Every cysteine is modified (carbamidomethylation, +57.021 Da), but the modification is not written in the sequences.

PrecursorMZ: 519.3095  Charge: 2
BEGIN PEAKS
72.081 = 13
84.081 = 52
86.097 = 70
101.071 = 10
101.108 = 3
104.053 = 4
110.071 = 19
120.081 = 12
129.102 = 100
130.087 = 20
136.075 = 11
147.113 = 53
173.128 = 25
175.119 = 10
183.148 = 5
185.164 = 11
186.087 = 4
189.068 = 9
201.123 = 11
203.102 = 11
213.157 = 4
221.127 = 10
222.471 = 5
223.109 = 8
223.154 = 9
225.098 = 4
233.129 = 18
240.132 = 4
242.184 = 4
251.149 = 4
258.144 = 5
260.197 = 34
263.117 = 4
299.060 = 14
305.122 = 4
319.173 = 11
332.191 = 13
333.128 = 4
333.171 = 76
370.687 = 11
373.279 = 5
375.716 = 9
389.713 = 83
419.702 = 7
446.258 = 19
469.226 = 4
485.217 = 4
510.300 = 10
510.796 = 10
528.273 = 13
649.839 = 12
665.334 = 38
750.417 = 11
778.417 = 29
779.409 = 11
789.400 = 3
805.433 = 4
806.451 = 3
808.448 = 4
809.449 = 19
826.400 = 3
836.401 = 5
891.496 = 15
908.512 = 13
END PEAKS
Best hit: RIEEHLLK, probability 85%
Modified residues: none
Calculated mass: 1036.6029 Da
Cleavages seen: 4 of 7
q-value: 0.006
Precursor neutral mass: 1036.604 Da
Residues the ladder does not order: R1-E4
Labelled peaks: 84.081 -> imm(K-NH3) | 86.097 -> imm(L/I) | 101.108 -> imm(K) | 110.071 -> imm(H) | 129.102 -> y1-H2O | 130.087 -> y1-NH3 | 147.113 -> y1 | 223.154 -> internal HL-CO | 242.184 -> y2-H2O | 251.149 -> internal HL | 260.197 -> y2 | 333.171 -> b5++ | 373.279 -> y3 | 375.716 -> y6-H2O++ | 389.713 -> b6++ | 446.258 -> b7++ | 510.300 -> parent-H2O++ | 510.796 -> parent-NH3++ | 528.273 -> b4 | 665.334 -> b5 | 750.417 -> y6-H2O | 778.417 -> b6 | 891.496 -> b7

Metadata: The sample material stems from Psylliodes chrysocephalus. Sample conditions: material: whole body, adult females (pool of 4). The proteins had been digested by trypsin. Note that the data were acquired on Q Exactive with HCD fragmentation.